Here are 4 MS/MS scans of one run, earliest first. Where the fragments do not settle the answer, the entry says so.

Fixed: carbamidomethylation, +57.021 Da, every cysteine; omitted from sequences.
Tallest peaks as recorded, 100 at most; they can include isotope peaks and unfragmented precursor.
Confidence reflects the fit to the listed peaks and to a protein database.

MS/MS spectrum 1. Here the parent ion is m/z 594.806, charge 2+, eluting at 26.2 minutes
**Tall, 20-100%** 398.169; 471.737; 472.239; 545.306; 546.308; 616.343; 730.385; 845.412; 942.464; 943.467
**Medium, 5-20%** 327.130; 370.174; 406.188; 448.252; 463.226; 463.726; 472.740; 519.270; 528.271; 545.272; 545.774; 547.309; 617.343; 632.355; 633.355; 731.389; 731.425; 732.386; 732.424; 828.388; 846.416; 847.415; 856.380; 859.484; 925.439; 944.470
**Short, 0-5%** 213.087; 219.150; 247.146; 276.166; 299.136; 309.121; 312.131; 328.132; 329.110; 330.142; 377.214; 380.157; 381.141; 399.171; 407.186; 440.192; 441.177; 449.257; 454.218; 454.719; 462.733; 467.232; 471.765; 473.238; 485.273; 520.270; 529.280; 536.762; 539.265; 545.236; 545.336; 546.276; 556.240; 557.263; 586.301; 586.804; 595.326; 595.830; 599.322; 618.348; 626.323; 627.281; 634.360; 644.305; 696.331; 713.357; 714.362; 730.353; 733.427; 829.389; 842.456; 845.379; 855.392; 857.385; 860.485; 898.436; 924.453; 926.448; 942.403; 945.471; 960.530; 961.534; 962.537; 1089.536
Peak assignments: 406.188: y3, 519.270: y4, 632.355: y5, 731.425: y6, 859.484: y7, 960.530: y8, 330.142: b3, 557.263: b5, 842.456: y7-NH3, 471.765: y8-H2O 2+, 312.131: b3-H2O, 440.192: b4-H2O, 441.177: b4-NH3, 539.265: b5-H2O, 586.301: p-NH3 2+, 520.270: y4 13C, 586.804: p-NH3 2+ 13C, 633.355: y5 13C, 634.360: y5 13C2, 732.424: y6 13C, 733.427: y6 13C2, 860.485: y7 13C, 961.534: y8 13C, 962.537: y8 13C2
Suggested sequence: NNTQVLIACR 85%
Modified residues: only the fixed ones; Chemical formula: C48H85N17O16S; Matched intensity: 10%; Neutral mass: 1187.597 Da

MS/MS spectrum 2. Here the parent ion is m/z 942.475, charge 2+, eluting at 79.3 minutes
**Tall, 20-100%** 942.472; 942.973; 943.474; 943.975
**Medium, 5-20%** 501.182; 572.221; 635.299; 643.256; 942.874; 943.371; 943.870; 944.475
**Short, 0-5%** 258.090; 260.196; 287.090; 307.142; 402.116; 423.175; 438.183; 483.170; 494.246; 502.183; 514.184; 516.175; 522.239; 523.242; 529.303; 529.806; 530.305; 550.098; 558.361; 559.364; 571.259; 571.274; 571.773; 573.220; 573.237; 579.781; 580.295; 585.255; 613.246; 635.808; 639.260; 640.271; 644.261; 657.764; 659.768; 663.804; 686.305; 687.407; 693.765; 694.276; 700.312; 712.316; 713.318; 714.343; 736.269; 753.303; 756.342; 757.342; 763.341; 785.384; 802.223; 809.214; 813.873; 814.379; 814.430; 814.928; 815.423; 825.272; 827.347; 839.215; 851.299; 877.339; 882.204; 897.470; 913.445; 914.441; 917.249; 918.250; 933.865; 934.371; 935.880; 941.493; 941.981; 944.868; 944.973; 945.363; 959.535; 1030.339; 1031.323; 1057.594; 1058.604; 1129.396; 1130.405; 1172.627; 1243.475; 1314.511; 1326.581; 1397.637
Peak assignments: -
Suggested sequence: no reliable match
Neutral mass: 1882.935 Da

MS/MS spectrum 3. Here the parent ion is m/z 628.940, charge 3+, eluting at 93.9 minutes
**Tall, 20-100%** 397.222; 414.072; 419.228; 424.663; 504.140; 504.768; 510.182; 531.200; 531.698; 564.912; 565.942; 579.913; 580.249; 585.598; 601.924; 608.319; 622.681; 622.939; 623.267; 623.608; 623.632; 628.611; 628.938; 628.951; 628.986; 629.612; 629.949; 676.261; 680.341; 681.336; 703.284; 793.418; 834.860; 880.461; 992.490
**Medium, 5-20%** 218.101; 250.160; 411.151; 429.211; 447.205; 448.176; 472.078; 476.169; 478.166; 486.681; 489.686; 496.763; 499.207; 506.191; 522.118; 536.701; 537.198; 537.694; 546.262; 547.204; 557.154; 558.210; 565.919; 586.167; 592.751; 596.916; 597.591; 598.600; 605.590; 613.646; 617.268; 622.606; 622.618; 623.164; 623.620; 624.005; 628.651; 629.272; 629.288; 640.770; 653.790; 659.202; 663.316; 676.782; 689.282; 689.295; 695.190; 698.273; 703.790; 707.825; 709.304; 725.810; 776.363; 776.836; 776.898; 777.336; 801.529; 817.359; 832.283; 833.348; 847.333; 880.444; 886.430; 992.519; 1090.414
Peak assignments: -
Suggested sequence: no peptide assigned
Neutral mass: 1883.798 Da

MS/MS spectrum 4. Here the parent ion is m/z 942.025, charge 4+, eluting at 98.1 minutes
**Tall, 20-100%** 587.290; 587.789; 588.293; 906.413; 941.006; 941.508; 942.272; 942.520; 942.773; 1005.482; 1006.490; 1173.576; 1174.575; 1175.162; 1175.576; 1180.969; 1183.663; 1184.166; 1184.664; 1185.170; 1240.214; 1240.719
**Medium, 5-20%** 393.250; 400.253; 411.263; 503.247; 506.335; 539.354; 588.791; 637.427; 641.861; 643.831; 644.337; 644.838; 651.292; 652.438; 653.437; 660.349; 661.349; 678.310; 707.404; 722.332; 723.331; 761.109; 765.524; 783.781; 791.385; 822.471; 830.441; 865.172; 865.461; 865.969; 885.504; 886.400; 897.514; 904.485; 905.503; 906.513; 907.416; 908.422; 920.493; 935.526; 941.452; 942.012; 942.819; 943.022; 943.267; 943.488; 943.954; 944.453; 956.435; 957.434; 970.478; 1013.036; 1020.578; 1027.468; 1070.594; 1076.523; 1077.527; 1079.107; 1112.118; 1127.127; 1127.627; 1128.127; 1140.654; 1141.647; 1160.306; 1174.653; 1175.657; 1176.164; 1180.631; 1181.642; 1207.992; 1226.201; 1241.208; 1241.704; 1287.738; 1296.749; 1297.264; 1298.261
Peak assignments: -
Suggested sequence: no peptide assigned
Neutral mass: 3764.071 Da

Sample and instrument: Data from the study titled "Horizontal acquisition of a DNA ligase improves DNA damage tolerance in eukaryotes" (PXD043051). Biological source: Adineta vaga. Recorded for this sample: material: whole animal soluble protein extract. The protease here was trypsin. These spectra were measured on timsTOF Pro.